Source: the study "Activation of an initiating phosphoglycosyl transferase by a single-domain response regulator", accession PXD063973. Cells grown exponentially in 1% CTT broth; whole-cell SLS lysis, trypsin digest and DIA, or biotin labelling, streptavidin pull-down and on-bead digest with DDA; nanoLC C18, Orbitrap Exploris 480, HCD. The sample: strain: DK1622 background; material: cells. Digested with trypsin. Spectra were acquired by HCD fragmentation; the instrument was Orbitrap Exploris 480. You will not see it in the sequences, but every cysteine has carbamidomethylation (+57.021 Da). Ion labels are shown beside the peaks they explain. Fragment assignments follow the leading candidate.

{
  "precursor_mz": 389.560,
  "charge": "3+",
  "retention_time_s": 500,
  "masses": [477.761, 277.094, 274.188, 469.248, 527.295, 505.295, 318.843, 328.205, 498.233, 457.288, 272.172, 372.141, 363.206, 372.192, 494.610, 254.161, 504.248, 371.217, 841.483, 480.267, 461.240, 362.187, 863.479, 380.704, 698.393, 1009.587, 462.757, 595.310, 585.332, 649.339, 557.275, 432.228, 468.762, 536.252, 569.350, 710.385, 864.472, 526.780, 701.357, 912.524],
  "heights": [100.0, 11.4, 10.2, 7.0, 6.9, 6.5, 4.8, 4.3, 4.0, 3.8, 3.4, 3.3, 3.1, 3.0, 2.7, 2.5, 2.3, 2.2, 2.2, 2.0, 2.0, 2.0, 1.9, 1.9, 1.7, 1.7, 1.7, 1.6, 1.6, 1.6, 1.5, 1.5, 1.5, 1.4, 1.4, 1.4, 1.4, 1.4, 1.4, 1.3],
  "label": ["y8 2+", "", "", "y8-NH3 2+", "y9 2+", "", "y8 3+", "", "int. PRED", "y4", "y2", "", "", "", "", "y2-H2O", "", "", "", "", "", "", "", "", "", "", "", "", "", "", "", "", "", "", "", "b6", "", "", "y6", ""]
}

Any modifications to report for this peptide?
No reportable modification.

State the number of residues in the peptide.
It contains 10 residues.

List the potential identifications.
1. LVPREDGKPR (99%)